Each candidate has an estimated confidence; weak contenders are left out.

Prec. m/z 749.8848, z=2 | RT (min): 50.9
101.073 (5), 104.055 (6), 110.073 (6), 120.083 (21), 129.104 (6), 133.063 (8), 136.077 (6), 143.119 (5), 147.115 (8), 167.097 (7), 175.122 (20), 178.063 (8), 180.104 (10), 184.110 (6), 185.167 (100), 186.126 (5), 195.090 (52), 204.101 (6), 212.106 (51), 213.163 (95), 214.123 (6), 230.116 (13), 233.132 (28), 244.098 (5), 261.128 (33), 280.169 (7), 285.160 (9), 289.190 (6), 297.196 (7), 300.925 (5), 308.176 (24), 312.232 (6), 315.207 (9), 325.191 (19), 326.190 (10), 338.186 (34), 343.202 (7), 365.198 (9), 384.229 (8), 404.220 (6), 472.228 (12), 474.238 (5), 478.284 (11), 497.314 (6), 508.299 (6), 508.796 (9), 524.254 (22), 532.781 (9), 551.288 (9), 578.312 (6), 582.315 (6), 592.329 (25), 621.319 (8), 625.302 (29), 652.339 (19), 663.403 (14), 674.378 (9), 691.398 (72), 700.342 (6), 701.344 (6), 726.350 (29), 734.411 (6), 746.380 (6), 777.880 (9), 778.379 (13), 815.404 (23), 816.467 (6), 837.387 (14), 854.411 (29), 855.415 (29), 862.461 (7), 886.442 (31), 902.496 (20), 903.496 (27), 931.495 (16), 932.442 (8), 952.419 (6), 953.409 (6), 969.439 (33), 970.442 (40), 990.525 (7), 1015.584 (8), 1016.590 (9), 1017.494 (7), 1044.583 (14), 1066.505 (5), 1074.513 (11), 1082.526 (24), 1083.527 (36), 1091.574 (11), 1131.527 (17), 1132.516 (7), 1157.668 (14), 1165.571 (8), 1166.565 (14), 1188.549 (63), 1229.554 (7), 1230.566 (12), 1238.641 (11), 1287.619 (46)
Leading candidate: PYFTQQLFNGQR
Estimated probability: 0.90
Mods: none; Molecular formula: C69H99N19O19; Calculated mass: 1497.7365 Da; Matched intensity: 10%; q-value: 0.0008; Precursor neutral mass: 1497.755 Da
Peak labels: 101.073 (imm(Q)), 120.083 (imm(F)), 136.077 (imm(Y)), 175.122 (y1), 233.132 (a2), 261.128 (b2), 621.319 (y5), 734.411 (y6), 862.461 (y7), 990.525 (y8), 1091.574 (y9), 1238.641 (y10)
Likely co-fragmented peptide: GHIGLNVPNIM(+15.99)LDQTTGEYR (3+, m/z 748.72): 195.090 (b2), 308.176 (b3), 338.186 (y2), 365.198 (b4), 478.284 (b5), 524.254 (y4), 592.329 (b6), 625.302 (y5), 691.398 (b7), 726.350 (y6), 854.411 (y7), 902.496 (b9), 969.439 (y8), 1015.584 (b10), 1082.526 (y9)

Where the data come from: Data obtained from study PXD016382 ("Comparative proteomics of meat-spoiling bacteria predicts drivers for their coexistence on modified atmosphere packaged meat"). The sample: material: bacterial cells; medium: meat simulation medium; time: exponential growth phase. Digestion of the proteins employed trypsin. Instrument: Q Exactive HF-X, HCD.